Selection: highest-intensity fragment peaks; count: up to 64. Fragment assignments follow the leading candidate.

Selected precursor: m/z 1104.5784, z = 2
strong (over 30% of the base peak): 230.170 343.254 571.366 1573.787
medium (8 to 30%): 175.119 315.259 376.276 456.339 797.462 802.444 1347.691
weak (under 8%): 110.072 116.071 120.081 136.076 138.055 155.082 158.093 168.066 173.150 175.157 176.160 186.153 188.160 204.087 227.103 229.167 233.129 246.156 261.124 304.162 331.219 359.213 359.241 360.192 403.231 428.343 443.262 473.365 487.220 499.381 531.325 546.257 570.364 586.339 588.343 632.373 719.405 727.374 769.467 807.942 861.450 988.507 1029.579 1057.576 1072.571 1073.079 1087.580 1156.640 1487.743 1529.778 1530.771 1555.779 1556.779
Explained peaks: 136.076 = imm(Y); 158.093 = y1-NH3; 175.119 = y1; 227.103 = int. PE; 230.170 = intact tag; 233.129 = int. PY-CO; 246.156 = y2; 261.124 = int. PY; 315.259 = a1; 343.254 = b1; 359.241 = y3; 360.192 = int. PYV; 428.343 = a2; 443.262 = y4-NH3; 456.339 = b2; 487.220 = int. PEPY; 531.325 = y5; 546.257 = int. PYVGE; 571.366 = b3; 632.373 = y6; 719.405 = y7; 769.467 = a5; 797.462 = b5; 802.444 = y8-CH4SO; 988.507 = y10-CH4SO; 1029.579 = a7; 1057.576 = b7; 1072.571 = precursor-CH4SO²⁺; 1073.079 = precursor-CH4SO²⁺ isotope; 1087.580 = y11-CH4SO; 1156.640 = b8; 1347.691 = y13-CH4SO; 1573.787 = y15-CH4SO
Proposed peptide: (tmt)-LLDPEPYVGEM(ox)STATLAR, almost certain
Theoretical neutral mass: 2207.1347 Da
Bond coverage: 12 of 17
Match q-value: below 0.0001
Species: Mus musculus
Measured neutral mass: 2207.142 Da

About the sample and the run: The origin of the sample is Mus musculus. Recorded for this sample: material: skeletal muscle. Protein cleavage by trypsin. The data come from Q Exactive HF.